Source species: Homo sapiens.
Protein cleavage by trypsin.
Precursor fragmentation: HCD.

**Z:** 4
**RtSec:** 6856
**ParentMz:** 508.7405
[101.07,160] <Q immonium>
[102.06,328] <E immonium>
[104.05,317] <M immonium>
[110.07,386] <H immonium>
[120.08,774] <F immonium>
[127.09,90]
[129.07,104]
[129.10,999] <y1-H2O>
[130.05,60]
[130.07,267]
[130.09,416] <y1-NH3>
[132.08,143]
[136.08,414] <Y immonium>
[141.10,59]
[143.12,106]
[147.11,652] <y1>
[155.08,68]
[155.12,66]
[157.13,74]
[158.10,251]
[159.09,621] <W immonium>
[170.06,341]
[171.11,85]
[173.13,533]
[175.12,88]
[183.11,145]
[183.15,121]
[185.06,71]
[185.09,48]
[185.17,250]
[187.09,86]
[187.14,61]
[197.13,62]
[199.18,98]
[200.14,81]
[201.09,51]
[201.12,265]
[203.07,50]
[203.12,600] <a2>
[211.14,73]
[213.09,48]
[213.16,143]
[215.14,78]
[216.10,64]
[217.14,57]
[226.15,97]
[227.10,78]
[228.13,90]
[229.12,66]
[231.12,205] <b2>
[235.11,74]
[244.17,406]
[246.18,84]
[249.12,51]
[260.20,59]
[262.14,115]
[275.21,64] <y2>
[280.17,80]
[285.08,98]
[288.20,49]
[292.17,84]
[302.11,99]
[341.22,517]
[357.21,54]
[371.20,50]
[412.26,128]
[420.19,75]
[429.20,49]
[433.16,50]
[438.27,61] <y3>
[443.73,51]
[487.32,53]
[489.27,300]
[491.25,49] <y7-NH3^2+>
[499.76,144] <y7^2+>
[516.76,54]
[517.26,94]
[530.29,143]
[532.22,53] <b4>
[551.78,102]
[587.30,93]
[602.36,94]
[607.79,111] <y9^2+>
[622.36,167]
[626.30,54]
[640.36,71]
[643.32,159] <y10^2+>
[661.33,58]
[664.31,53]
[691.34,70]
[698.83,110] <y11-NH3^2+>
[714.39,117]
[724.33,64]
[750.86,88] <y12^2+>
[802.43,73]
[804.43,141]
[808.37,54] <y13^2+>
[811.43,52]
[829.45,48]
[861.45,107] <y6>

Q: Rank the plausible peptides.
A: MVWDSQASEHFFEYKK, very strong, 99%

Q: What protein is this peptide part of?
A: Chitinase domain-containing protein 1 (CHID1, Q9BWS9), residues 332 to 347.

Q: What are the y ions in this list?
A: y1, y2, y3, y6, y7, y9, y10, y12 and y13.